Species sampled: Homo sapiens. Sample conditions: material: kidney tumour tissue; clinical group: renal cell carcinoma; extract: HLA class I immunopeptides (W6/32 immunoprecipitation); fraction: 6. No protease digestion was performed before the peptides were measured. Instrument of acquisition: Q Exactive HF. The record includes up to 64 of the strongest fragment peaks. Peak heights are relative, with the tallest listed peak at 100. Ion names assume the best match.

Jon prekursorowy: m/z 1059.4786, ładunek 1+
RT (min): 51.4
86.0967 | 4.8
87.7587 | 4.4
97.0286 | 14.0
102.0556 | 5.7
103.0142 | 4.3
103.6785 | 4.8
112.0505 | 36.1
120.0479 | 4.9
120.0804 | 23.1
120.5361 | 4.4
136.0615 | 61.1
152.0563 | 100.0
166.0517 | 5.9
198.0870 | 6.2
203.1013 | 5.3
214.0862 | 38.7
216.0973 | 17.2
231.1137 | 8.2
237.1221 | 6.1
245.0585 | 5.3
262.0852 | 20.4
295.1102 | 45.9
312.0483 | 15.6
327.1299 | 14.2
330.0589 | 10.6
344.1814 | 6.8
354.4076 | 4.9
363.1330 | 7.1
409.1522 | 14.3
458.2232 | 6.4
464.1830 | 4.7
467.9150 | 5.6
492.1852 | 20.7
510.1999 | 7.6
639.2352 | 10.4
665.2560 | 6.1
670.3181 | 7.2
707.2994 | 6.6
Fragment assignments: 86.10 L/I immonium, 102.06 E immonium, 120.08 F immonium, 231.11 b2-CH4SO+, 237.12 y2+, 295.11 b2+, 344.18 internal-TEL, 363.13 internal-M[Oxidation]NT, 409.15 b3+, 458.22 internal-NTEL, 492.19 b4-H2O+, 510.20 b4+, 639.24 b5+
Peptide: FM[Oxidation]NTELAAF
Confidence: confident
Also possible: none in contention
Elemental formula: C48H70N10O15S | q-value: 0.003 | Taxon: Homo sapiens | Precursor neutral mass: 1058.471 Da